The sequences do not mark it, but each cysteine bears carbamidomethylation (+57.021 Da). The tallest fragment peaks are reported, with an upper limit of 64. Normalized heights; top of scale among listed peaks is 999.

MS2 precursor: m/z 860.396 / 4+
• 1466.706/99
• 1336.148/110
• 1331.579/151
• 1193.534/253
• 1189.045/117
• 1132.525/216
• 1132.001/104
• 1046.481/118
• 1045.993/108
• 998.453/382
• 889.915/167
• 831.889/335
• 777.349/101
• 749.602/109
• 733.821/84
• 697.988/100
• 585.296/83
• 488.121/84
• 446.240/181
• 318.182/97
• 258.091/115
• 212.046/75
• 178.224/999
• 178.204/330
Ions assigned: y4 at 585.296 | y9 at 1193.534 | y11(2+) at 733.821 | y13(2+) at 831.889 | y16(2+) at 1045.993 | y18(2+) at 1132.001 | y24(3+) at 998.453 | b3 at 318.182 | b4 at 446.240 | b12-17 at 1331.579
Rank 1: FGIQPCSICLGDAK(gg)DPVCLPCDHVHCLR
P(correct): 90%
Modified residues: a diglycine remnant of ubiquitin on K14
Chemical formula: C144H228N44O44S5
Matched intensity: 39%
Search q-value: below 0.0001
Protein: E3 ubiquitin-protein ligase RNF213 (RNF213, Q63HN8)
Taxon: Homo sapiens

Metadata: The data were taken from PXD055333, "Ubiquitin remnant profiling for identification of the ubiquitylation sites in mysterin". The sample was prepared from Homo sapiens. Conditions of this sample: strain: HEK293T; material: cells; genotype: mysterin wild type overexpression; extract: K-ε-GG ubiquitin remnant peptide enrichment. The peptides result from digestion with trypsin. Acquisition details: instrument Orbitrap Fusion Lumos, fragmentation HCD.